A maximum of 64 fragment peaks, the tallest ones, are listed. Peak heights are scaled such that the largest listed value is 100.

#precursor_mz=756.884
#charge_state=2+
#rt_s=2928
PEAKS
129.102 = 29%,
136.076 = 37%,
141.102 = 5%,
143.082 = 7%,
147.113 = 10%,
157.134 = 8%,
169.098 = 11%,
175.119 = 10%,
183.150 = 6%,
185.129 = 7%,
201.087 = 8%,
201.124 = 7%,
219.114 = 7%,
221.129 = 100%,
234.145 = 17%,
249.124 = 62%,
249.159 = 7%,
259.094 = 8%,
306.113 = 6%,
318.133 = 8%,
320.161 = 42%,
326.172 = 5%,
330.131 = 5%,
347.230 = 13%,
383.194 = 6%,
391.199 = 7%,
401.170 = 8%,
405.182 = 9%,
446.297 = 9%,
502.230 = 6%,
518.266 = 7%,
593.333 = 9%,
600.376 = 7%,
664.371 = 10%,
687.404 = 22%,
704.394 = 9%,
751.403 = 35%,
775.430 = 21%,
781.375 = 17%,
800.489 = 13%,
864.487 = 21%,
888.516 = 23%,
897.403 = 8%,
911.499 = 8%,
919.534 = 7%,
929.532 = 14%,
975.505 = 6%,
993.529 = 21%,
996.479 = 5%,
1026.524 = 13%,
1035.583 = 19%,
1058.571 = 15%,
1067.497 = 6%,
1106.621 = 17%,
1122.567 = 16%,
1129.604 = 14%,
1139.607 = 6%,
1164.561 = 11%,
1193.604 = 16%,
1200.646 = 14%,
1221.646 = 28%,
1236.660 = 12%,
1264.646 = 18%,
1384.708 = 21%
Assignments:
ion	m/z
a2	221.129
b2	249.124
b3	320.161
y7	751.403
y1-H2O	129.102
y7-CH4SO	687.404
y9	993.529
y8	864.487
y12	1264.646
y2	234.145
y11	1193.604
y10	1122.567
y10-CH4SO	1058.571
y9-CH4SO	929.532
y12-CH4SO	1200.646
y3	347.230
y8-CH4SO	800.489
y1	147.113
y6	664.371
y4	446.297
int. SAM[+15.9949]V	405.182
y5	593.333
int. AAEE	401.170
int. AE	201.087
int. EE	259.094
b4	391.199
int. IS	201.124
y6-CH4SO	600.376
int. FA	219.114
int. AA	143.082
int. SAM[+15.9949]	306.113
b5-H2O	502.230
int. AEE	330.131
Possible peptides:
1) TFAAEEISAM[+15.9949]VLSK: 99%
Mods: oxidation on M10
Molecular formula: C66H109N15O23S
Monoisotopic mass: 1511.7541 Da
Cleavages seen: 12 of 13
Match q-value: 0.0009
Precursor neutral mass: 1511.753 Da
Order not shown by the fragments: T1-F2

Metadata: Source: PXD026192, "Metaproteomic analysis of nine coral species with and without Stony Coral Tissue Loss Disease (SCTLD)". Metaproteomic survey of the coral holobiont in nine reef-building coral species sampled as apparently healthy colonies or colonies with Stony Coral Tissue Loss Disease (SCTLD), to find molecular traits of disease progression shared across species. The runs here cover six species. Coral skeleton with tissue was lysed in 5% SDS by brushing and tip sonication, then reduced (DTT), alkylated (CAA) and trypsin-digested on micro S-traps; label-free bottom-up LC-MS/MS on an Orbitrap Fusion Lumos. Conditions of this sample: organism: Pseudodiploria clivosa; material: coral nubbin (tissue with skeleton). Cleavage enzyme: trypsin. Instrument: Orbitrap Fusion Lumos.